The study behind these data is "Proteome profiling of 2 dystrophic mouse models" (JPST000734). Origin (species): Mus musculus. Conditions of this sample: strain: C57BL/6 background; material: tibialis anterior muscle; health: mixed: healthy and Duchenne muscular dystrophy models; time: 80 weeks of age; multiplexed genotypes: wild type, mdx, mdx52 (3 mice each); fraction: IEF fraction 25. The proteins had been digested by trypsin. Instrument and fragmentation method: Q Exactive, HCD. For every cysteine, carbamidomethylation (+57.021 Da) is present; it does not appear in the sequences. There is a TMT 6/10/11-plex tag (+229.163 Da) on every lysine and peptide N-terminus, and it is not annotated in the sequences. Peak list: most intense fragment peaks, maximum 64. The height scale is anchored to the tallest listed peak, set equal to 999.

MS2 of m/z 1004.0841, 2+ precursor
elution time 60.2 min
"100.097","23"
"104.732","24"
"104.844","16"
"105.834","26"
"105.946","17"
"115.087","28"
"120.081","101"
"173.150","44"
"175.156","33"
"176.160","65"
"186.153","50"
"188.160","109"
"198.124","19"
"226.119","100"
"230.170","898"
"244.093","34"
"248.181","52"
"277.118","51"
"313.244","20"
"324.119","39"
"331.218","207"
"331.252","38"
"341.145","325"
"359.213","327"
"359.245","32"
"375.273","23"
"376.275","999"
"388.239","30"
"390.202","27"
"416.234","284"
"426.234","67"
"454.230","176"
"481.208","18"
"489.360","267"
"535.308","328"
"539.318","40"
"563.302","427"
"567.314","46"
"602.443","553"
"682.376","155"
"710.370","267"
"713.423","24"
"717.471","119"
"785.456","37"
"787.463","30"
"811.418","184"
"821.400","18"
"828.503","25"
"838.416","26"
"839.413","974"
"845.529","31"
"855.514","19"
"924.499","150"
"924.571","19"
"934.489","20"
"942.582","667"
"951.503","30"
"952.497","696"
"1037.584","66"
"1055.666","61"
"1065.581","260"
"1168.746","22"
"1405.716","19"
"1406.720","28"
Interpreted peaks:
| m/z | ion |
|---|---|
| 376.28 | y1 |
| 839.41 | b5 |
| 230.17 | cleaved tag |
| 952.50 | b6 |
| 942.58 | y6 |
| 602.44 | y3 |
| 563.30 | b3 |
| 535.31 | a3 |
| 359.21 | b1 |
| 341.15 | internal-PQD |
| 416.23 | b2 |
| 489.36 | y2 |
| 710.37 | b4 |
| 1065.58 | b7 |
| 331.22 | a1 |
| 811.42 | a5 |
| 454.23 | internal-IPQD |
| 682.38 | a4 |
| 924.50 | a6 |
| 717.47 | y4 |
| 120.08 | imm(F) |
| 226.12 | internal-PQ |
| 1037.58 | a7 |
| 1055.67 | y7 |
| 277.12 | internal-FE |
| 567.31 | internal-PQDLI |
| 244.09 | internal-QD |
| 359.25 | y1-NH3 |
| 845.53 | y5 |
| 388.24 | a2 |
| 787.46 | y11-H2O++ |
| 1406.72 | b10 13C |
| 390.20 | internal-FEL |
| 828.50 | y5-NH3 |
| 1168.75 | y8 |
| 934.49 | b6-H2O |
| 1405.72 | b10 |
| 924.57 | y6-H2O |
| 198.12 | internal-PQ-CO |
| 821.40 | b5-H2O |
| 481.21 | internal-GFFE |
Plausible peptides:
* EGFFELIPQDLIK (0.99)
Modified residues: only the fixed ones | Share of listed intensity explained: 91% | Cleavages seen: 12 of 12 | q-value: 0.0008 | Species: Mus musculus | Observed mass: 2006.154 Da